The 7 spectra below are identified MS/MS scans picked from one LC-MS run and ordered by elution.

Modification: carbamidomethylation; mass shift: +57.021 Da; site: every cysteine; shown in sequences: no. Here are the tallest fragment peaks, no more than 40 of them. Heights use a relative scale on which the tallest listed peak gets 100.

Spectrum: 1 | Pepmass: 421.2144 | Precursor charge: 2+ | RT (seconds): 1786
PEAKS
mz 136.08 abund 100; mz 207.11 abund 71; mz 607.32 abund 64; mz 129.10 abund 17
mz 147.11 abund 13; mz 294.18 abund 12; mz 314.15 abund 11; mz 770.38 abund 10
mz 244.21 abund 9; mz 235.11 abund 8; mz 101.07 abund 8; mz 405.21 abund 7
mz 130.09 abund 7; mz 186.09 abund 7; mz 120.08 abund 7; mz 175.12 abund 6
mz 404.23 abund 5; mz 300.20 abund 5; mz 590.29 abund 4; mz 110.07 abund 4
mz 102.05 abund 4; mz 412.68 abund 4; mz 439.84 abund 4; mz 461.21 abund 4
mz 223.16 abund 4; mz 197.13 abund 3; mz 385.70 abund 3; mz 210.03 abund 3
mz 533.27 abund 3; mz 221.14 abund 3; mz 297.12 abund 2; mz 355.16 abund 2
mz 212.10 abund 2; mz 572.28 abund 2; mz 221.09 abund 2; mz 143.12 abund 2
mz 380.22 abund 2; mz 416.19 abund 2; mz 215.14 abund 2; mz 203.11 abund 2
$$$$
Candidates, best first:
1) AYGQQFK: secure, 99%
Modifications: none; Molecular formula: C39H56N10O11; Matched intensity: 84%; Cleavages seen: 4 of 6; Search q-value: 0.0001; Stretches of unproven order: G3-Q5
Explained peaks:
147.11 y(1)
294.18 y(2)
607.32 y(5)
770.38 y(6)
385.70 y(6)^2
235.11 b(2)
129.10 y(1)-H2O
130.09 y(1)-NH3
404.23 y(3)-H2O
405.21 y(3)-NH3
533.27 y(4)-NH3
590.29 y(5)-NH3
207.11 a(2)
186.09 int(GQ)
221.09 int(YG)
314.15 int(GQQ)
461.21 int(GQQF)
101.07 Q immonium
120.08 F immonium
136.08 Y immonium

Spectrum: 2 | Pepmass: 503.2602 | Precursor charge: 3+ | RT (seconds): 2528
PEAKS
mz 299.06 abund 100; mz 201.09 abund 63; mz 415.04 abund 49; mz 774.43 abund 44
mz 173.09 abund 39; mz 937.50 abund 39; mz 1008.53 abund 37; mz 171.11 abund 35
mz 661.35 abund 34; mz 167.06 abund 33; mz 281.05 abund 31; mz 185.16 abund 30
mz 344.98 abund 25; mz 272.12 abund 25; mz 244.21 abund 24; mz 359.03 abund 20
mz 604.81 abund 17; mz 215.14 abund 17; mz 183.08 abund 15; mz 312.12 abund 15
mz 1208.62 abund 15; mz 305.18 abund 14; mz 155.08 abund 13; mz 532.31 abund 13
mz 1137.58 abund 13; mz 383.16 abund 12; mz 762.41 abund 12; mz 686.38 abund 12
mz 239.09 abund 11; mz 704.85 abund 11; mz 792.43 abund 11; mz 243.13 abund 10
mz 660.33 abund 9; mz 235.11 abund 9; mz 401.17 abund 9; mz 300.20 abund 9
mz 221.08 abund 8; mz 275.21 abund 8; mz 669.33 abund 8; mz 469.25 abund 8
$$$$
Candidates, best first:
1) VAEAEAYLEEQKK: secure, 99%
Modifications: none; Molecular formula: C66H106N16O24; Matched intensity: 36%; Cleavages seen: 10 of 12; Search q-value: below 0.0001; Stretches of unproven order: E10-Q11
Explained peaks:
275.21 y(2)
532.31 y(4)
661.35 y(5)
774.43 y(6)
937.50 y(7)
469.25 y(7)^2
1008.53 y(8)
1137.58 y(9)
1208.62 y(10)
604.81 y(10)^2
669.33 y(11)^2
704.85 y(12)^2
171.11 b(2)
660.33 y(11)-H2O^2
272.12 int(AEA)
401.17 int(AEAE)

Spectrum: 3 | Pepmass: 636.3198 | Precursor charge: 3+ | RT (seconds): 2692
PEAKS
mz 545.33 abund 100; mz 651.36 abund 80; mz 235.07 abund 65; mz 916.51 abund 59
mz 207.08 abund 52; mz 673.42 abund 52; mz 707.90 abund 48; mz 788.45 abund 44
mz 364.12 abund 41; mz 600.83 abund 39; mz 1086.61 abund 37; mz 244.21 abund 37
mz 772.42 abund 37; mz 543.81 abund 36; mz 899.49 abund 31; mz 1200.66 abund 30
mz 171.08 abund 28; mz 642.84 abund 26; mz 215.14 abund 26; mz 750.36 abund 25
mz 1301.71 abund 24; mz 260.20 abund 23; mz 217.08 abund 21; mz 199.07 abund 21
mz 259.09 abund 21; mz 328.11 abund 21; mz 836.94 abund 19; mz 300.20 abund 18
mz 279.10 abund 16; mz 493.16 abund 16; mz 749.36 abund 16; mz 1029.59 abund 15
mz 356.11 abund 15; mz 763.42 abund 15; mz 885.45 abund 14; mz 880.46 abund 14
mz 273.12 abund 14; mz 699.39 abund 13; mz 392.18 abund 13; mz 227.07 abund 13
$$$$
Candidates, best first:
1) M[Oxidation]SEELTNGLQDKPSTLK: secure, 99%
Modifications: oxidation on M1; Molecular formula: C79H135N21O31S; Matched intensity: 85%; Cleavages seen: 13 of 16; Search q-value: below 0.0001; Stretches of unproven order: P13-T15, L16-K17
Explained peaks:
260.20 y(2)
545.33 y(5)
673.42 y(6)
788.45 y(7)
916.51 y(8)
1029.59 y(9)
1086.61 y(10)
543.81 y(10)^2
1200.66 y(11)
600.83 y(11)^2
1301.71 y(12)
651.36 y(12)^2
707.90 y(13)^2
772.42 y(14)^2
836.94 y(15)^2
880.46 y(16)^2
235.07 b(2)
364.12 b(3)
493.16 b(4)
899.49 y(8)-NH3
642.84 y(12)-NH3^2
699.39 y(13)-NH3^2
763.42 y(14)-H2O^2
171.08 b(2)-CH4SO
207.08 a(2)
199.07 int(SE-H2O)
215.14 int(LT)
217.08 int(SE)
259.09 int(EE)
273.12 int(TNG)

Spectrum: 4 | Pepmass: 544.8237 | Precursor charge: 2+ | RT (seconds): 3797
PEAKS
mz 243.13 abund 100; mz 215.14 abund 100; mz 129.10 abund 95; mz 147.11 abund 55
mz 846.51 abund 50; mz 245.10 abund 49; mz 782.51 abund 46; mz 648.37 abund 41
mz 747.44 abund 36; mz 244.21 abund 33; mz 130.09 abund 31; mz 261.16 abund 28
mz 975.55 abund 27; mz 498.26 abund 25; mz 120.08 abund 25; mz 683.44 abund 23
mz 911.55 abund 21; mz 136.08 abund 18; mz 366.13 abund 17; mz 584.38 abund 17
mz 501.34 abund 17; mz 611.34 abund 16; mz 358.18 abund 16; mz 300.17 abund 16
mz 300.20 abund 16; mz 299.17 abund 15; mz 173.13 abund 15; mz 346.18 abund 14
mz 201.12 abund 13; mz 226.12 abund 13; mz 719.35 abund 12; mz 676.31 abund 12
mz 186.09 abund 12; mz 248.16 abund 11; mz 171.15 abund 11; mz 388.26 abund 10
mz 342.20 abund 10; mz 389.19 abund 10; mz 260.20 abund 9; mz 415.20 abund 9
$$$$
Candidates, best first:
1) IEVVM[Oxidation]LQLK: secure, 99%
Modifications: oxidation on M5; Molecular formula: C49H89N11O14S; Matched intensity: 65%; Cleavages seen: 8 of 8; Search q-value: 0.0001; Stretches of unproven order: none
Explained peaks:
147.11 y(1)
260.20 y(2)
388.26 y(3)
501.34 y(4)
648.37 y(5)
747.44 y(6)
846.51 y(7)
975.55 y(8)
243.13 b(2)
342.20 b(3)
129.10 y(1)-H2O
130.09 y(1)-NH3
584.38 y(5)-CH4SO
683.44 y(6)-CH4SO
782.51 y(7)-CH4SO
911.55 y(8)-CH4SO
215.14 a(2)
346.18 int(VVM[Oxidation])
389.19 int(M[Oxidation]LQ)

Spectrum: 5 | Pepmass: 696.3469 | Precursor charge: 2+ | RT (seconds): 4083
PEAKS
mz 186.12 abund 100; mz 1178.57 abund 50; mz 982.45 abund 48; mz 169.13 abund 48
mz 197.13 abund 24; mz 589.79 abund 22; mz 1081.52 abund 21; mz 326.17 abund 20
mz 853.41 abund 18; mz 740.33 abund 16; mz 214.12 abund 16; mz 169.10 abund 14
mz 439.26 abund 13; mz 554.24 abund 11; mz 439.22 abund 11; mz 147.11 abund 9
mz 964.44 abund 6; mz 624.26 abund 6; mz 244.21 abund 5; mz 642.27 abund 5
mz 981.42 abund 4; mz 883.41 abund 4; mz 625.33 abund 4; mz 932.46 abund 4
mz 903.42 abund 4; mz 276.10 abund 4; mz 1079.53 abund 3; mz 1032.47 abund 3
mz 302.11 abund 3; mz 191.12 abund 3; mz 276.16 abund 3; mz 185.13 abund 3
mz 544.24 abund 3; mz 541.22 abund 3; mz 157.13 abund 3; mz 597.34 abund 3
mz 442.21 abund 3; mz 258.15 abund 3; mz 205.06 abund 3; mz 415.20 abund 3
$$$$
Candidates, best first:
1) NVPVELWDYEK: secure, 99%
Modifications: none; Molecular formula: C65H94N14O20; Matched intensity: 86%; Cleavages seen: 9 of 10; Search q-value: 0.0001; Stretches of unproven order: N1-V2
Explained peaks:
147.11 y(1)
276.16 y(2)
439.22 y(3)
554.24 y(4)
740.33 y(5)
853.41 y(6)
982.45 y(7)
1081.52 y(8)
1178.57 y(9)
589.79 y(9)^2
214.12 b(2)
258.15 y(2)-H2O
964.44 y(7)-H2O
186.12 a(2)
169.13 int(VP-CO)
197.13 int(VP)
302.11 int(WD)
326.17 int(PVE)
415.20 int(LWD)
439.26 int(PVEL)
544.24 int(ELWD)
625.33 int(PVELW)

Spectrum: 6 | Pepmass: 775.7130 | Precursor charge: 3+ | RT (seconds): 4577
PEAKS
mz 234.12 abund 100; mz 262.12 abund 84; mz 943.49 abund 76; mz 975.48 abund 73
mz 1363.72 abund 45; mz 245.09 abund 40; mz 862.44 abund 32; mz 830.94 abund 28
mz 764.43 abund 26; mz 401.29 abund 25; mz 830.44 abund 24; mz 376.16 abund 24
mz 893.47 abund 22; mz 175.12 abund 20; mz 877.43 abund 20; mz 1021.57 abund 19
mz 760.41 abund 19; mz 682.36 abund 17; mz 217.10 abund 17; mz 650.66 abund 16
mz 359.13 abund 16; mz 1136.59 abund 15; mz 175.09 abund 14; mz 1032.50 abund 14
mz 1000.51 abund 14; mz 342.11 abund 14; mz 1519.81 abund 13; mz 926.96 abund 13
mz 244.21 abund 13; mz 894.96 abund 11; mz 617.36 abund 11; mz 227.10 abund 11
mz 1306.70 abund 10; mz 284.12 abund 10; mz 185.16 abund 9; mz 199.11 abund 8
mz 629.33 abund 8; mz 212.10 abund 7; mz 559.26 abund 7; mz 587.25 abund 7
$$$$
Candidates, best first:
1) NFNPEGM[Oxidation]GVGGLDKEFTDILR: secure, 99%
Modifications: oxidation on M7; Molecular formula: C101H157N27O34S; Matched intensity: 89%; Cleavages seen: 14 of 20; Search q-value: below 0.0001; Stretches of unproven order: N1-F2, G6-M7, G8-V9, G11-L12, T17-D18
Explained peaks:
175.12 y(1)
401.29 y(3)
617.36 y(5)
764.43 y(6)
893.47 y(7)
1021.57 y(8)
1136.59 y(9)
1306.70 y(11)
1363.72 y(12)
682.36 y(12)^2
1519.81 y(14)
760.41 y(14)^2
862.44 y(16)^2
926.96 y(17)^2
975.48 y(18)^2
650.66 y(18)^3
1032.50 y(19)^2
262.12 b(2)
376.16 b(3)
830.44 y(16)-CH4SO^2
894.96 y(17)-CH4SO^2
943.49 y(18)-CH4SO^2
1000.51 y(19)-CH4SO^2
245.09 b(2)-NH3
359.13 b(3)-NH3
234.12 a(2)
199.11 int(PE-CO)
212.10 int(NP)
227.10 int(PE)
284.12 int(PEG)
587.25 int(PEGM[Oxidation]GV)
830.94 y(16)-CH4SO^2+i

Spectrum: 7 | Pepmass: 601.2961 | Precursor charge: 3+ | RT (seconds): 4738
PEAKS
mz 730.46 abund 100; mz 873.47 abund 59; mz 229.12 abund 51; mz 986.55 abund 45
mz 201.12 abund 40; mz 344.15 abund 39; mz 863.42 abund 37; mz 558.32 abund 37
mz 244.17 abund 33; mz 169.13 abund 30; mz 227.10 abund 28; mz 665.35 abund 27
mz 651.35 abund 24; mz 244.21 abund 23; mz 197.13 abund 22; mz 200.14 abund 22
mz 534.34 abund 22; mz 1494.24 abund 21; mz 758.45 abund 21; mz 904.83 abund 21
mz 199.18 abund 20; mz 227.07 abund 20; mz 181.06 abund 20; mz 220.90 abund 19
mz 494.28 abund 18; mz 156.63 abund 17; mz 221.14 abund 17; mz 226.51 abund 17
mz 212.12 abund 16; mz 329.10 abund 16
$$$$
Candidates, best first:
1) EDDLDDLLDSLDAKPK: probable, 90%
Modifications: none; Molecular formula: C76H124N18O32; Matched intensity: 32%; Cleavages seen: 6 of 15; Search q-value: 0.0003; Stretches of unproven order: E1-L4, D5-L7, S10-L11, D12-K14, P15-K16
Explained peaks:
244.17 y(2)
558.32 y(5)
758.45 y(7)
873.47 y(8)
986.55 y(9)
665.35 y(12)^2
227.07 b(2)-H2O
344.15 int(DDL)

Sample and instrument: Sample: Entamoeba histolytica HM-1:IMSS. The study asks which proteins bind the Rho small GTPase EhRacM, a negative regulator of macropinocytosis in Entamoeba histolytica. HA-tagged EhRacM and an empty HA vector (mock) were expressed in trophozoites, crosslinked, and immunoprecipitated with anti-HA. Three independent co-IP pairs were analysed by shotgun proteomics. Proteins were cut into peptides with trypsin. For these measurements the instrument was Orbitrap Fusion Lumos.